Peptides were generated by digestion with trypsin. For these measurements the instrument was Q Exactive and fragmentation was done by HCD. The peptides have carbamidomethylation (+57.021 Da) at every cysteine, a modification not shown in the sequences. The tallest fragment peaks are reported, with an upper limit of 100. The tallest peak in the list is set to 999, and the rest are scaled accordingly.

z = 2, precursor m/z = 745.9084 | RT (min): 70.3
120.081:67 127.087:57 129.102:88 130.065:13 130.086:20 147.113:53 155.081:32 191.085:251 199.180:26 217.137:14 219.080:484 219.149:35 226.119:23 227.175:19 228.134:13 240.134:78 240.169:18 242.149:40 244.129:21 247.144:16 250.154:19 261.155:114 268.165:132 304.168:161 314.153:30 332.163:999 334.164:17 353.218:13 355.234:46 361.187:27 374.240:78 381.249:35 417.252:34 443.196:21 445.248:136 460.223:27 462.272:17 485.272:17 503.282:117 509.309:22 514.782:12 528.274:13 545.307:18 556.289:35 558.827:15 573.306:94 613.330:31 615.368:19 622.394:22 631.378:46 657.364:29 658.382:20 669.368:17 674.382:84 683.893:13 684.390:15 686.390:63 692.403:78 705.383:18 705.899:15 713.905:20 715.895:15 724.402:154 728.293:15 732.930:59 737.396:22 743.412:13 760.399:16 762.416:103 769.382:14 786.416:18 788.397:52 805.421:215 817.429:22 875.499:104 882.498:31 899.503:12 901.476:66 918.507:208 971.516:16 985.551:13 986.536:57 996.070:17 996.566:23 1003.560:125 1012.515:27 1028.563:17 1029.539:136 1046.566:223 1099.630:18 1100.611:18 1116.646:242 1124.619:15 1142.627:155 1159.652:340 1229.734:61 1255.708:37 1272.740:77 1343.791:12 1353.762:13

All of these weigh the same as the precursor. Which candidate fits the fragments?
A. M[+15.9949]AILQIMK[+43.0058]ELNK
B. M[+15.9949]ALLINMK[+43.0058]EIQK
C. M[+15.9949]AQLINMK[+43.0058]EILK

A
b and y ions matched to peaks: 16 for A, 8 for B and 7 for C.

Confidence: probable
Assigned peaks:
129.102	y1-H2O
130.086	y1-NH3
147.113	y1
155.081	b2-CH4SO
191.085	a2
199.180	internal IL-CO
219.080	b2
227.175	internal IL
228.134	internal LN
242.149	internal LQ
244.129	y2-NH3
261.155	y2
268.165	b3-CH4SO
304.168	a3
314.153	b3-H2O
332.163	b3
355.234	internal ILQ
374.240	y3
381.249	b4-CH4SO
417.252	a4
445.248	b4
485.272	y4-H2O
503.282	y4
509.309	b5-CH4SO
514.782	y8-H2O++
528.274	internal K[+43.0058]ELN
545.307	a5
573.306	b5
622.394	b6-CH4SO
669.368	b6-NH3
674.382	y5
686.390	b6
713.905	precursor-CH4SO++
737.396	precursor-NH3++
788.397	y6-NH3
805.421	y6
817.429	b7
901.476	y7-NH3
918.507	y7
1028.563	y8-H2O
1029.539	y8-NH3
1046.566	y8
1142.627	y9-NH3
1159.652	y9
1255.708	y10-NH3
1272.740	y10